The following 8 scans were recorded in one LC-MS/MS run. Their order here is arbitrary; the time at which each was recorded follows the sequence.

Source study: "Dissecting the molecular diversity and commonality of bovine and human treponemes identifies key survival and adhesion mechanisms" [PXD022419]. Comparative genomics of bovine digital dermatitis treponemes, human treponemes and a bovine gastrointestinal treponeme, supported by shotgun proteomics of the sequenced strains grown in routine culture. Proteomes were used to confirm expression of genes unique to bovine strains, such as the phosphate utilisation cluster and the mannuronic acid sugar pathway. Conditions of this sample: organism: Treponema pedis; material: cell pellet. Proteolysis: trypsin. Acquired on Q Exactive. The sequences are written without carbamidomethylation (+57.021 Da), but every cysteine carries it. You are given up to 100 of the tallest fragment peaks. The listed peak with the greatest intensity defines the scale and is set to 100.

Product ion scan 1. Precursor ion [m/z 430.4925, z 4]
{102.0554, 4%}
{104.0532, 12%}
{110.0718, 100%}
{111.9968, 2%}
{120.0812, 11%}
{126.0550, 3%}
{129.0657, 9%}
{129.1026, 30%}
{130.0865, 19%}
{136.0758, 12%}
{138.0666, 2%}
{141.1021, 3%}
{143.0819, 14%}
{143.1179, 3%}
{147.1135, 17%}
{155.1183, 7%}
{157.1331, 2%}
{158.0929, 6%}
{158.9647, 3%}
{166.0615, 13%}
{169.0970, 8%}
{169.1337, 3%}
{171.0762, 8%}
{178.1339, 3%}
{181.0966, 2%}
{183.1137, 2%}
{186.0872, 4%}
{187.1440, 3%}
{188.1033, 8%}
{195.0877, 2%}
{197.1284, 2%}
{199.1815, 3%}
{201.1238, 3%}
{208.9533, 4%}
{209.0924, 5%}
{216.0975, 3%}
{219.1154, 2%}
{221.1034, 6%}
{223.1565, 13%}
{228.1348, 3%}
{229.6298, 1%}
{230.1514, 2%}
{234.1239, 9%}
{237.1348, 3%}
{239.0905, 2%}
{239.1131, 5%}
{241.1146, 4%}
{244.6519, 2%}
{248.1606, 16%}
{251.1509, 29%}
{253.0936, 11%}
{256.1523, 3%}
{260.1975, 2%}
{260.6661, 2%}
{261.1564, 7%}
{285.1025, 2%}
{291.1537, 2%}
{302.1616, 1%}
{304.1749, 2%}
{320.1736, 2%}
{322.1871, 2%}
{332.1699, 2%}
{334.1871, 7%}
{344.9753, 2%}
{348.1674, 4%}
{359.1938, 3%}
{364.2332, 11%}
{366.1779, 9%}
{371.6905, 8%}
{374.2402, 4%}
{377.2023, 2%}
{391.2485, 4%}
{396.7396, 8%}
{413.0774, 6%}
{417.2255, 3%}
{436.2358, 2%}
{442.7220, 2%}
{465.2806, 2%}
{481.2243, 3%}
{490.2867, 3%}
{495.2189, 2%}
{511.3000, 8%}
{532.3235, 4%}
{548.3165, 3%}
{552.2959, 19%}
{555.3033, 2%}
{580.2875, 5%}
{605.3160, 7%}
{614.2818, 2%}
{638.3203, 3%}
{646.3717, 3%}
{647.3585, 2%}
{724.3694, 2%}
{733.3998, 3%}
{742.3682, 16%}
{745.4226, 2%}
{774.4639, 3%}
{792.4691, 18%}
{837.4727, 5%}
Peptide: IIHTTLNAIHDIETK
Certainty: confident
Also possible: nothing close
Annotated peaks:
immonium H	110.07
y1-H2O	129.10
y1-NH3	130.09
y1	147.11
y2	248.16
y6	742.37
b3	364.23
int. IHD	366.18
y6²⁺	371.69
y5	605.32
immonium E	102.06
y4	490.29
b5-H2O	548.32
y3-H2O	359.19
a2	199.18
y4-NH3²⁺	237.13
int. AIH	322.19
y2-H2O	230.15
y6-H2O	724.37
y3	377.20
b4	465.28
int. HDIE	495.22
RT: 41.3 min

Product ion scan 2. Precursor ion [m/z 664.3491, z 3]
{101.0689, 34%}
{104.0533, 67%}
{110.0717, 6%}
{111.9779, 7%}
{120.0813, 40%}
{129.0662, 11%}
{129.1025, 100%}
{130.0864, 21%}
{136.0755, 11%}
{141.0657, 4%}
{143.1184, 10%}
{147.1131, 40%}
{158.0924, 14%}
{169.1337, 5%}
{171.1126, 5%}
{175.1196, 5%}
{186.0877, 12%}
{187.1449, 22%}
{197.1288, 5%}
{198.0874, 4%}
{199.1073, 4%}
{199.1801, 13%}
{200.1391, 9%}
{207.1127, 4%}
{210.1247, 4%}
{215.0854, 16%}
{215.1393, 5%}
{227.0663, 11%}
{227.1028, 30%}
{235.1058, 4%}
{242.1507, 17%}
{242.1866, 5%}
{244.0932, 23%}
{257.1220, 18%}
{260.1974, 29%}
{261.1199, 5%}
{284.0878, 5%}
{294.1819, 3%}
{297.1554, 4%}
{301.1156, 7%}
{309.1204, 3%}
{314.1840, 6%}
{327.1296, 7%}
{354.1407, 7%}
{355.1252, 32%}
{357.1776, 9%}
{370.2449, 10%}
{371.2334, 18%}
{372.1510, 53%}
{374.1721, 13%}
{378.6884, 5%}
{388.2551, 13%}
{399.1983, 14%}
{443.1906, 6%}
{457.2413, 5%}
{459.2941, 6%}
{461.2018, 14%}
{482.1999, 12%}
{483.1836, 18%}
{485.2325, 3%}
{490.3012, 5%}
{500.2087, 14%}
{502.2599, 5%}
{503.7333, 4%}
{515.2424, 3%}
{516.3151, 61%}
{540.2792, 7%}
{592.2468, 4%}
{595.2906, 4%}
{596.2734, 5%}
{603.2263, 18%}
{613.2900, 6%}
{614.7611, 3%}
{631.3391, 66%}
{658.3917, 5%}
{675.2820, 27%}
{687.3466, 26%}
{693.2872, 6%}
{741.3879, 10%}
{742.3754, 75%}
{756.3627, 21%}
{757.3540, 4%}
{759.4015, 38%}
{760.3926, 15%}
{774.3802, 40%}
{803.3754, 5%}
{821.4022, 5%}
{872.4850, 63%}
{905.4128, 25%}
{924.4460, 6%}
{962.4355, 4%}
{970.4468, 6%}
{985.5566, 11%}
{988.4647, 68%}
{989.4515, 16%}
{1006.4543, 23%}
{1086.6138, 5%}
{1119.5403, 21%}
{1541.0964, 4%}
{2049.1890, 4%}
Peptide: NAKPEFSMTLIQDGAQIK
Certainty: confident
Also possible: nothing close
Annotated peaks:
y1-H2O	129.10
y7-NH3	742.38
b9-H2O	988.46
immonium M	104.05
y6	631.34
y8	872.49
y5	516.32
int. QDGA	372.15
immonium F	120.08
y1	147.11
b7	774.38
y7	759.40
int. PE	227.10
y2	260.20
b6	687.35
b8	905.41
int. QD	244.09
int. TL-CO	187.14
b10	1119.54
y1-NH3	130.09
b7-H2O	756.36
y3-NH3	371.23
int. IQ	242.15
b9-NH3	989.45
int. PEFS	461.20
a2	158.09
int. PEF	374.17
y3	388.26
b2	186.09
int. GA	129.07
y3-H2O	370.24
y7-H2O	741.39
int. AK	200.14
int. IQD	357.18
int. QDG	301.12
b5	540.28
y4	459.29
b3	314.18
int. TL	215.14
b7-H2O²⁺	378.69
y10	1086.61
int. TL-H2O	197.13
y2-H2O	242.19
int. PE-CO	199.11
b7-NH3	757.35
int. PEFSM	592.25
int. FS-CO	207.11
b3-NH3	297.16
b9²⁺	503.73
int. FS	235.11
RT: 48.8 min

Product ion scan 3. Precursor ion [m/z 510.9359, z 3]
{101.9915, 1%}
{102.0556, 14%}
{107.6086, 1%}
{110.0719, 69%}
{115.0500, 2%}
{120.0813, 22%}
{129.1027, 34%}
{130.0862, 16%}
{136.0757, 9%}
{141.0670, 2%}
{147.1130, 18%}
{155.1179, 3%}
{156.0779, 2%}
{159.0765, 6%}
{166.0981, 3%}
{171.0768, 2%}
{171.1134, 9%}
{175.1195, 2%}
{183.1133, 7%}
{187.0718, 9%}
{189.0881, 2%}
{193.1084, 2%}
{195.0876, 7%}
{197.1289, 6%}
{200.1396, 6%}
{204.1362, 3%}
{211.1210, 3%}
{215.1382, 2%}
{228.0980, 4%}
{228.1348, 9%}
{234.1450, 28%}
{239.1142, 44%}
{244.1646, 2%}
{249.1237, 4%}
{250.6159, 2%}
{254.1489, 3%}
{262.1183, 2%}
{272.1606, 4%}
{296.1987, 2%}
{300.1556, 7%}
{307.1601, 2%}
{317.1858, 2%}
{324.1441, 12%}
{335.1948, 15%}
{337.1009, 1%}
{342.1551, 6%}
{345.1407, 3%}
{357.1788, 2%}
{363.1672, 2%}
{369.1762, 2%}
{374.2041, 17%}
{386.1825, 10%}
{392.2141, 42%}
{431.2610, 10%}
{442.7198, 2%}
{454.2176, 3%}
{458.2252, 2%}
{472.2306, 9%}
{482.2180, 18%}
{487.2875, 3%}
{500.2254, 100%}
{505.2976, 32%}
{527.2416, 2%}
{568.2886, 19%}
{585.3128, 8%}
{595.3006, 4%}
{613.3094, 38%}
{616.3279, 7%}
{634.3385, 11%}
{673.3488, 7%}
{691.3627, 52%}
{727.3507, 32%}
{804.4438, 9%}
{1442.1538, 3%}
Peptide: HTFNINLGEIGTSK
Certainty: confident
Also possible: nothing close
Annotated peaks:
b4	500.23
immonium H	110.07
y7	691.36
b2	239.11
y4	392.21
b5	613.31
y1-H2O	129.10
b6	727.35
y5	505.30
y2	234.15
immonium F	120.08
b4-H2O	482.22
y1	147.11
y4-H2O	374.20
y1-NH3	130.09
y3	335.19
immonium E	102.06
y6	634.34
b3	386.18
int. GE	187.07
int. LG	171.11
a4	472.23
y8	804.44
int. NI	228.13
a5	585.31
int. LGE	300.16
y6-H2O	616.33
y7-H2O	673.35
int. GT	159.08
int. NI-CO	200.14
int. TF	249.12
int. IGT	272.16
b5-H2O	595.30
int. IGT-H2O	254.15
a2	211.12
y5-H2O	487.29
int. TFN	363.17
int. GEIG	357.18
b4²⁺	250.62
int. TS	189.09
int. TS-H2O	171.08
y3-H2O	317.19
int. FN	262.12
int. GT-H2O	141.07
b5²⁺	307.16
RT: 44.0 min

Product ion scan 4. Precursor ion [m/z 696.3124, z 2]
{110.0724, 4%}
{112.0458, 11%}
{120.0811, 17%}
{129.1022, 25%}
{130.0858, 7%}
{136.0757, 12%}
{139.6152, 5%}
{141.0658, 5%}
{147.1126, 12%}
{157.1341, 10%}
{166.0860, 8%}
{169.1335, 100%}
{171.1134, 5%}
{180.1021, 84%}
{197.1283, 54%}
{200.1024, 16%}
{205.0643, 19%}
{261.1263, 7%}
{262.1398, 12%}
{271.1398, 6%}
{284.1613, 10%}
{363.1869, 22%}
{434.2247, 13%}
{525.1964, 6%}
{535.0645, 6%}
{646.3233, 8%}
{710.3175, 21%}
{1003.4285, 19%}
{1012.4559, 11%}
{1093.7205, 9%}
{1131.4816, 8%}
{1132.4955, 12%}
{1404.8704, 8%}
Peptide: LM[Oxidation]GASGDYFATDK
Certainty: confident
Also possible: nothing close
Annotated peaks:
b2-CH4SO	197.13
y1-H2O	129.10
y3	363.19
y9	1003.43
immonium F	120.08
y4	434.22
immonium Y	136.08
y1	147.11
y2	262.14
y11	1131.48
b2	261.13
y1-NH3	130.09
RT: 35.1 min

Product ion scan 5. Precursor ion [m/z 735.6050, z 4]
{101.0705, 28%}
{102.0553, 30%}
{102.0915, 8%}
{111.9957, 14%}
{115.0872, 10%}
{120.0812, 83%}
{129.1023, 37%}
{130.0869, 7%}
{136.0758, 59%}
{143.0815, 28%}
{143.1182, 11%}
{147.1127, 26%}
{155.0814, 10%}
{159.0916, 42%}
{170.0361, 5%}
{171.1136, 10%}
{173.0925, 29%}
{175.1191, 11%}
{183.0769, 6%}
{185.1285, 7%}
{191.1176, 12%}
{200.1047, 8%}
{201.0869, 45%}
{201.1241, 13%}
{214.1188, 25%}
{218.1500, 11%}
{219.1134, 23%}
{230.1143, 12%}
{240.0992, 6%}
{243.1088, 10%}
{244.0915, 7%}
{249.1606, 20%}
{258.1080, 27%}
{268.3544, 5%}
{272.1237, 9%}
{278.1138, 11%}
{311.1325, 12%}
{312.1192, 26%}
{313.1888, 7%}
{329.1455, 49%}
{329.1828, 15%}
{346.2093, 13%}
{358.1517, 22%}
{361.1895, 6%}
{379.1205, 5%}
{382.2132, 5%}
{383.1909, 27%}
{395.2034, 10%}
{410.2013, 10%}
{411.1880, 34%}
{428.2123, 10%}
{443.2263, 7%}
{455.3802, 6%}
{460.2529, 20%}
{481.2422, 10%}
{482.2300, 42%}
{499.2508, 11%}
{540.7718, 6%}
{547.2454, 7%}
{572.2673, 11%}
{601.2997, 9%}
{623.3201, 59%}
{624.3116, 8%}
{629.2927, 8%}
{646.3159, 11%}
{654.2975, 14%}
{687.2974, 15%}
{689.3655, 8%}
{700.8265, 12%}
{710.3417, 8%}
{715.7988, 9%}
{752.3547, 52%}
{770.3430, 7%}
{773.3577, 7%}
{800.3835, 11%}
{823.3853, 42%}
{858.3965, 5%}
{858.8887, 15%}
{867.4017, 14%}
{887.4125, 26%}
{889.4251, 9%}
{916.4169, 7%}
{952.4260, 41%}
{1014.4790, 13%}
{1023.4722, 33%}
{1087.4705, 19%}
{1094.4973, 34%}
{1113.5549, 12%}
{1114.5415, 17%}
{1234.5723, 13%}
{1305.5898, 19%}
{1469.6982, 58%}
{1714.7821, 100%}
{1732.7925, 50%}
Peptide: QEAVAFAESIKEDAQDIAAEAEYNQAK
Certainty: confident
Also possible: nothing close
Annotated peaks:
b16-H2O	1714.78
immonium F	120.08
immonium Y	136.08
y5	623.32
y6	752.35
b16	1732.79
b3	329.15
int. EA	201.09
b5-NH3	482.23
y7	823.39
y8	952.43
y1-H2O	129.10
b4-NH3	411.19
y10	1094.50
y9	1023.47
immonium E	102.06
int. EA-CO	173.09
int. AA	143.08
a1	101.07
b2	258.11
b3-NH3	312.12
y1	147.11
int. AF	219.11
y4	460.25
y12-NH3	1305.59
y3-NH3	329.18
y3	346.21
y2-NH3	201.12
b13-H2O²⁺	700.83
a2	230.11
b3-H2O	311.13
int. AF-CO	191.12
b6	646.32
y2	218.15
int. AV-CO	143.12
b5	499.25
int. YN	278.11
b15-H2O²⁺	800.38
int. AA-CO	115.09
int. NQ	243.11
int. AV	171.11
b4	428.21
b5-H2O	481.24
b4-H2O	410.20
int. AAE	272.12
int. AQ	200.10
b6-NH3	629.29
int. QD	244.09
b9-NH3	916.42
int. IA	185.13
y1-NH3	130.09
y4-NH3	443.23
b2-H2O	240.10
int. EA-H2O	183.08
b16-NH3²⁺	858.40
RT: 63.6 min

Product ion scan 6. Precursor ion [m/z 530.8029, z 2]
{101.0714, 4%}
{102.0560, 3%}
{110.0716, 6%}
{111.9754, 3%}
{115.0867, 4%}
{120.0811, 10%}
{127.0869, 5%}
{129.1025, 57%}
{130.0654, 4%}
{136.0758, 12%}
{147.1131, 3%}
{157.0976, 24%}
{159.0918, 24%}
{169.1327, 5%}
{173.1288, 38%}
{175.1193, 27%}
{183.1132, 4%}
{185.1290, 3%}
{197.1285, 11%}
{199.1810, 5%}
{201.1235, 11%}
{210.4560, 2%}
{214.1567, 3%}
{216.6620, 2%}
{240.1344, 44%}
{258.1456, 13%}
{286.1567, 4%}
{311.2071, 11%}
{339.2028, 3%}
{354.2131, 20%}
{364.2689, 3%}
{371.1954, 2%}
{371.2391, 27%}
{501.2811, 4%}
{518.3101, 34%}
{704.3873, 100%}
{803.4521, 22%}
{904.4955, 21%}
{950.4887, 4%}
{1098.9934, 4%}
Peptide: GVTVWFPVR
Certainty: confident
Also possible: nothing close
Annotated peaks:
y5	704.39
a2	129.10
b3-H2O	240.13
int. VT-CO	173.13
y4	518.31
y3	371.24
y1	175.12
b2	157.10
immonium W	159.09
y6	803.45
y7	904.50
y3-NH3	354.21
b3	258.15
int. PV	197.13
int. VT	201.12
immonium F	120.08
int. PV-CO	169.13
int. VW	286.16
y4-NH3	501.28
int. VT-H2O	183.11
b4-H2O	339.20
RT: 54.1 min

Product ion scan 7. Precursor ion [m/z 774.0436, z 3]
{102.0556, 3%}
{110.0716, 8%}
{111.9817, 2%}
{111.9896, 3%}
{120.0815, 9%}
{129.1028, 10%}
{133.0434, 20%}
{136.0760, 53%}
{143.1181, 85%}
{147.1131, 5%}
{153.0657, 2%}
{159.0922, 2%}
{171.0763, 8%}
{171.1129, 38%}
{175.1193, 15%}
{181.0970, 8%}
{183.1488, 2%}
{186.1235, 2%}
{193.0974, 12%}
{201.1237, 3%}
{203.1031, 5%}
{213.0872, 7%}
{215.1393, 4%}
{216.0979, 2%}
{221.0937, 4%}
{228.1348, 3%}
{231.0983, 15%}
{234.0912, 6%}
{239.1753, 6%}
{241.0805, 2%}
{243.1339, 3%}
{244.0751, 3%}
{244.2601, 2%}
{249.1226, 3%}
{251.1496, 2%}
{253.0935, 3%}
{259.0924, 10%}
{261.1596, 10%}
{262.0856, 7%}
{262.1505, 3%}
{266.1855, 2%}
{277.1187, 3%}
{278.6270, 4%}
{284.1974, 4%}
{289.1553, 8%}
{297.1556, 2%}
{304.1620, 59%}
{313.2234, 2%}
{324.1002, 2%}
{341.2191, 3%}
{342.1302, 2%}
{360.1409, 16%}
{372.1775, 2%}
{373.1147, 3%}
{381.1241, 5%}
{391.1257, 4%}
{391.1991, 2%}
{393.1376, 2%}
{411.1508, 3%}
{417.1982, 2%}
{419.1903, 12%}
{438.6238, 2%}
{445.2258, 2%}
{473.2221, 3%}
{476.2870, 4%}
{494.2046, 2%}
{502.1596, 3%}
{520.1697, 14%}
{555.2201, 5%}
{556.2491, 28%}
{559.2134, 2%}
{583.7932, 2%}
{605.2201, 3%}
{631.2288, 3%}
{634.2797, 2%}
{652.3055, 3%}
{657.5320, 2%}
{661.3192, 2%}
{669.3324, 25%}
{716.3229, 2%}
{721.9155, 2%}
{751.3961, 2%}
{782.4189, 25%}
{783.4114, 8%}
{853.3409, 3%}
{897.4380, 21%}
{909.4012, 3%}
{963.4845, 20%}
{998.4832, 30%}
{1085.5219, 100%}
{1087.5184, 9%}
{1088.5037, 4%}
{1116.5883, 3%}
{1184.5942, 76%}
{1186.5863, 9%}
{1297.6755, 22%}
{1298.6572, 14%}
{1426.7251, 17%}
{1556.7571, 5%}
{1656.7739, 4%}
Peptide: GILGYCTEEIVSTDIIHDER
Certainty: confident
Also possible: nothing close
Annotated peaks:
y9	1085.52
a2	143.12
y10	1184.59
y2	304.16
immonium Y	136.08
b2	171.11
y8	998.48
y4	556.25
y6	782.42
y5	669.33
y11	1297.68
y7	897.44
immonium C(cam)	133.04
y12	1426.73
int. TEE	360.14
int. TE	231.10
y1	175.12
int. CTEE	520.17
int. GY-CO	193.10
y3	419.19
int. EE	259.09
immonium H	110.07
int. CT	262.09
int. TE-H2O	213.09
int. CT-CO	234.09
int. TE-CO	203.10
int. GYC	381.12
int. GY	221.09
b3	284.20
y4²⁺	278.63
int. EI-CO	215.14
int. CTE	391.13
int. TEEI	473.22
int. CT-H2O	244.08
int. EI	243.13
b4	341.22
immonium E	102.06
y5-NH3	652.31
int. HD	253.09
int. TEE-H2O	342.13
y10-H2O²⁺	583.79
int. YC	324.10
b3-H2O	266.19
a4	313.22
int. EEI	372.18
int. IH	251.15
int. EE-H2O	241.08
int. LGYC	494.20
int. STDI	417.20
RT: 58.1 min

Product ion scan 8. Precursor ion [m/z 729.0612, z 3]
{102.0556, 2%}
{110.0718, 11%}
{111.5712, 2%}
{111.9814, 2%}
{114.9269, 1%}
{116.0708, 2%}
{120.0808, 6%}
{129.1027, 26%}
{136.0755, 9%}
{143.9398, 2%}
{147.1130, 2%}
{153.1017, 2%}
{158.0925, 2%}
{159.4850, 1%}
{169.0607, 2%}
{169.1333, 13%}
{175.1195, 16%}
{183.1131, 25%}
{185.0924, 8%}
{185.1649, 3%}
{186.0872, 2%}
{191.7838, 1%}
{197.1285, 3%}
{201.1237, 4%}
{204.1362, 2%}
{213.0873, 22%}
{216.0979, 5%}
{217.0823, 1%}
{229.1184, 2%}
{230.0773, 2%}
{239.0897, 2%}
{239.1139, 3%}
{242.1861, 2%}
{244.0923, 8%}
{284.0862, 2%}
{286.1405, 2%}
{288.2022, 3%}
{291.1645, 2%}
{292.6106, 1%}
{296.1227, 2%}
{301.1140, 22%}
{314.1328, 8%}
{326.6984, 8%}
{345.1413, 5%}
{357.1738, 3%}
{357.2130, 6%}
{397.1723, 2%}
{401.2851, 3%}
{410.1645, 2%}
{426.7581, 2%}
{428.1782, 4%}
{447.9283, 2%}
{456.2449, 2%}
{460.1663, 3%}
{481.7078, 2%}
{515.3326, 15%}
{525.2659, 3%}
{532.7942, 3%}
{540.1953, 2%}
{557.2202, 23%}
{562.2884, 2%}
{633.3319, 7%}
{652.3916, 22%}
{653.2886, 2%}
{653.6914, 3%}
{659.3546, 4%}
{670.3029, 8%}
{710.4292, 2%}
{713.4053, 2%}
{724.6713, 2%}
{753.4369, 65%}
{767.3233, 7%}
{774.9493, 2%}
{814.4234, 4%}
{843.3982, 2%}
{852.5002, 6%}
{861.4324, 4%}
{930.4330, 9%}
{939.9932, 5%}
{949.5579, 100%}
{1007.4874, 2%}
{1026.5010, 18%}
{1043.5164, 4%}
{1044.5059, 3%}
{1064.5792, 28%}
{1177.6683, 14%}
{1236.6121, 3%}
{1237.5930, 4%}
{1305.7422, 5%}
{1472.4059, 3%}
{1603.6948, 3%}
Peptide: [Gln->pyro-Glu]-QVPDTNEIKIDPVTHNLIR
Certainty: confident
Also possible: nothing close
Annotated peaks:
y8	949.56
y6	753.44
y9	1064.58
a2	183.11
int. PDTNE	557.22
int. PD	213.09
y5	652.39
y1	175.12
y4	515.33
y10	1177.67
int. VP-CO	169.13
immonium H	110.07
int. PDTNEI	670.30
y5²⁺	326.70
int. PD-CO	185.09
int. PDT	314.13
int. NE	244.09
b7	767.32
y7	852.50
int. KID	357.21
int. TNE	345.14
int. TN	216.10
y11	1305.74
int. PDTN	428.18
int. VT	201.12
int. TH	239.11
int. VP	197.13
int. DTNE	460.17
b11	1236.61
y3	401.29
y2	288.20
y9²⁺	532.79
y1-NH3	158.09
immonium E	102.06
y7²⁺	426.76
int. IK	242.19
int. ID	229.12
int. PDT-H2O	296.12
int. DT	217.08
Probable co-eluting peptide: ANDLLSNGFSFSGK (2+, m/z 728.86): y1 147.11, b2 186.09, y2 204.14, y3 291.16, b3 301.11, y5 525.27, y8 843.40, y9 930.43, y10 1043.52
RT: 52.4 min